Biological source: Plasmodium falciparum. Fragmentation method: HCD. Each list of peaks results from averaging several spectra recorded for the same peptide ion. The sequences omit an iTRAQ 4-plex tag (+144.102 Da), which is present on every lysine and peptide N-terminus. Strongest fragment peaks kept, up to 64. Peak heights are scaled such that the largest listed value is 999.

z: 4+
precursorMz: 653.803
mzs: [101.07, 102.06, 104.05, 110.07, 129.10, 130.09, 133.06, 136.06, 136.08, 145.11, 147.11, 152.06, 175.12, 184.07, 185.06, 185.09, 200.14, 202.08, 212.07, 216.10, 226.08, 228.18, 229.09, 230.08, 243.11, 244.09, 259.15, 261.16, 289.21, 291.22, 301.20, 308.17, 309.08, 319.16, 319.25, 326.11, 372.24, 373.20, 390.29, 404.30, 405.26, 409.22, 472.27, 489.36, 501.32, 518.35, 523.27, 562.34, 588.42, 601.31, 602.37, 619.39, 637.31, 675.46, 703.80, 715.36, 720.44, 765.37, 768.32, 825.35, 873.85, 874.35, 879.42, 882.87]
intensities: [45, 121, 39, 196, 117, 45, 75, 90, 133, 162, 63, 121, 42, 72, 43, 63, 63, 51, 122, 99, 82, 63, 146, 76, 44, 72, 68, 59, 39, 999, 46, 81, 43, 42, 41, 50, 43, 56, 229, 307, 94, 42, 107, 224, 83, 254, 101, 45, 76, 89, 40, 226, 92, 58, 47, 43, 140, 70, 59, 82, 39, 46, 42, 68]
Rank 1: YTNNQNM[+15.9949]EHNENNETTNIK [secure]
Molecular formula: C100[13C]6H166N32[15N]2O41S; Calculated mass: 2611.1812 Da; Matched intensity: 60%; Cleavages seen: 14 of 18; Stretches of unproven order: M7-N10, N13-E14
Peak assignments: 101.07 is Imm-Q | 102.06 is Imm-E | 104.05 is Imm-M | 110.07 is Imm-H | 136.08 is Imm-Y | 145.11 is intact tag | 216.10 is internal-TN | 226.08 is internal-NE-H2O | 229.09 is internal-NN | 243.11 is internal-NQ | 244.09 is internal-NE | 291.22 is y1 | 308.17 is b1 | 404.30 is y2 | 409.22 is b2 | 501.32 is y3-NH3 | 518.35 is y3 | 523.27 is b3 | 602.37 is y4-NH3 | 619.39 is y4 | 637.31 is b4 | 703.80 is b10 2+ | 720.44 is y5 | 765.37 is b5 | 768.32 is b11 2+ | 825.35 is b12 2+ | 873.85 is b13-NH3 2+ | 874.35 is b13-NH3 2+ isotope | 879.42 is b6